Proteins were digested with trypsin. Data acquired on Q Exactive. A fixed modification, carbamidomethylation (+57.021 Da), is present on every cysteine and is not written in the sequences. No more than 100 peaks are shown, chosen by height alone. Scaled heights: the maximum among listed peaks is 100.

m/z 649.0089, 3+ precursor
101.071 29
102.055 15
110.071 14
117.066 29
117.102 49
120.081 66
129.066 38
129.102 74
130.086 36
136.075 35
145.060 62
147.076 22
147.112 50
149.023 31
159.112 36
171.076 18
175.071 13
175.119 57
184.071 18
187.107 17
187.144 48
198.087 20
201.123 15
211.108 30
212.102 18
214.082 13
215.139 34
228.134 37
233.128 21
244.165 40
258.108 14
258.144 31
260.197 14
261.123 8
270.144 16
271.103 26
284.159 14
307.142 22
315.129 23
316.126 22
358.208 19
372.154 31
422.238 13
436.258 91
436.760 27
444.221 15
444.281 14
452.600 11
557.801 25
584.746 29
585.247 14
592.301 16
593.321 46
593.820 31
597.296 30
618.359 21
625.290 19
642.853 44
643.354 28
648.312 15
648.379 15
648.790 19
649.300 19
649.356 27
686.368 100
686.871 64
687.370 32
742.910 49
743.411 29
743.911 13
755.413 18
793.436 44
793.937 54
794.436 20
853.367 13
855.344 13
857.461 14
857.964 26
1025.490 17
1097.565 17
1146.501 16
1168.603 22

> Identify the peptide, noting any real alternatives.
SGSGATLSVAGADVQALRER
P(correct): 99%

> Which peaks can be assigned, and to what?
101.071: immonium Q, 102.055: immonium E, 117.066: a2, 145.060: b2, 175.119: y1, 214.082: b3-H2O, 228.134: int(VAG), 258.144: int(SVA), 271.103: b4-H2O, 315.129: int(AGAD), 436.258: y7++, 436.760: y7++ isotope, 557.801: y10++, 593.321: y11++, 593.820: y11++ isotope, 642.853: y12++, 643.354: y12++ isotope, 686.368: y13++, 686.871: y13++ isotope, 687.370: y13++ 2nd isotope, 742.910: y14++, 743.411: y14++ isotope, 743.911: y14++ 2nd isotope, 755.413: y6-NH3, 793.436: y15++, 793.937: y15++ isotope, 794.436: y15++ 2nd isotope, 857.461: y17++, 857.964: y17++ isotope, 1097.565: y10-NH3, 1168.603: y11-NH3

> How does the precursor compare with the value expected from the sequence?
By calculation the m/z is 649.0081, which means an error of +1.2 ppm.

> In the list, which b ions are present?
b2.

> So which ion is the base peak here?
That's y13++ at m/z 686.368, in other words the last 13 residues (SVAGADVQALRER), charge 2+.